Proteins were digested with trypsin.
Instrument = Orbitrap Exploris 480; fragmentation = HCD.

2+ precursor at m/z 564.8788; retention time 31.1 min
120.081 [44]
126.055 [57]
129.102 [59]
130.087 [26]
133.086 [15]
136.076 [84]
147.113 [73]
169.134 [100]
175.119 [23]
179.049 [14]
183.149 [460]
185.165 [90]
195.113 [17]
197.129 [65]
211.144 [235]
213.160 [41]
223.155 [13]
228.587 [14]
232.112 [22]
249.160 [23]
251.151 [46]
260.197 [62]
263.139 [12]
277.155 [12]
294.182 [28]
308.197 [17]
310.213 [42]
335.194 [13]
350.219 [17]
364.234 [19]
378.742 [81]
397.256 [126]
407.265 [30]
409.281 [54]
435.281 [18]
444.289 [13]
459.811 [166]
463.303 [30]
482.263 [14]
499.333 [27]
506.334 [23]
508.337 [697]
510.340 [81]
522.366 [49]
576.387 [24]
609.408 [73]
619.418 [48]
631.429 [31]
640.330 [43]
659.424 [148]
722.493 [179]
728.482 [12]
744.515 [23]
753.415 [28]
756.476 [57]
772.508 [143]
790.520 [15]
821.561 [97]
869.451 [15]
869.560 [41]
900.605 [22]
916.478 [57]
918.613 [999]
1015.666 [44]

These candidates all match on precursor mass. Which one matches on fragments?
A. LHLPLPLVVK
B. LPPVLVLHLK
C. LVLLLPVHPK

B fits best. Compare the matched b and y ions: 5 for A, 17 for B and 4 for C.

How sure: almost certain
Ion assignments: 147.113 is y1 +K, 260.197 is y2 +L, 397.256 is y3 +H, 510.340 is y4 +L, 609.408 is y5 +V, 722.493 is y6 +L, 821.561 is y7 +V, 918.613 is y8 +P, 459.811 is y8²⁺, 1015.666 is y9 +P, 508.337 is y9²⁺, 211.144 is b2 +LP, 308.197 is b3 +P, 407.265 is b4 +V, 619.418 is b6 +LV, 869.560 is b8 +LH, 435.281 is b8²⁺, 129.102 is y1-H2O, 130.087 is y1-NH3, 183.149 is a2, 169.134 is internal-PV-CO, 195.113 is internal-PP, 197.129 is internal-PV, 223.155 is internal-LH-CO, 251.151 is internal-LH, 294.182 is internal-PPV, 310.213 is internal-PVL, 350.219 is internal-VLH, 364.234 is internal-LHL, 409.281 is internal-PVLV, 463.303 is internal-LVLH, 506.334 is internal-PPVLV, 522.366 is internal-PVLVL, 659.424 is internal-PVLVLH
Probable second peptide in the scan: VLYLSAFTSK/2 at m/z 564.82, with 213.160 is b2, 335.194 is y3, 482.263 is y4, 640.330 is y6, 753.415 is y7, 916.478 is y8